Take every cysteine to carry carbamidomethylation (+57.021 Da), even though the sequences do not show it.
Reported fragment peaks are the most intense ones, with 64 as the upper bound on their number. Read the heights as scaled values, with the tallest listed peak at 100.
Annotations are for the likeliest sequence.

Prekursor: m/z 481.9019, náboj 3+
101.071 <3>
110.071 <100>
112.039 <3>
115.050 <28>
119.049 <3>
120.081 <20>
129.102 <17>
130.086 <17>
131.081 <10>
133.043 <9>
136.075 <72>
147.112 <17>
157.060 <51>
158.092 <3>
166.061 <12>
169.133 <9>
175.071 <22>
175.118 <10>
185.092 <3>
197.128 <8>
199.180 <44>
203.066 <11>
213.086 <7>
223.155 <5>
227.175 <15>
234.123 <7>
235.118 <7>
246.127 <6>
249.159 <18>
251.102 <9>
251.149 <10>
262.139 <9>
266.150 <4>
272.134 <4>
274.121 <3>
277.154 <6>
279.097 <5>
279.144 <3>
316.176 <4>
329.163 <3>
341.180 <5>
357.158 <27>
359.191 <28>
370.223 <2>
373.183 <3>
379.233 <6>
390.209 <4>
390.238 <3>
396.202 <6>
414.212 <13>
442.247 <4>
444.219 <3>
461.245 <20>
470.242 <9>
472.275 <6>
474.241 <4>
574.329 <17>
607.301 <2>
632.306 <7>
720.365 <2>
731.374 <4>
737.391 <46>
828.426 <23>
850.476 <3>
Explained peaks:
immonium H: 110.071
y1-H2O: 129.102
y1-NH3: 130.086
immonium C(cam): 133.043
immonium Y: 136.075
y1: 147.112
a2: 175.071
b2: 203.066
y2: 262.139
y3-H2O: 341.180
int. PVC: 357.158
y3: 359.191
int. YIH: 414.212
int. PVCL: 470.242
y4: 472.275
y8-H2O²⁺: 474.241
y5: 632.306
y6: 731.374
y7: 828.426
Peptide matches:
1. SDYIHPVCLPDK	firm, 99%
Modified residues: only the fixed ones | Calculated monoisotopic mass: 1442.6864 Da | Share of listed intensity explained: 48% | Bonds covered: 8 of 11 | Termini: one end was not made by the enzyme | Residues whose order the peaks leave open: S1-D2, Y3-H5

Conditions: The sample originates from Rattus norvegicus. Experimental condition: method: nanoLC-MS/MS, data-dependent acquisition, label-free. Protease: trypsin.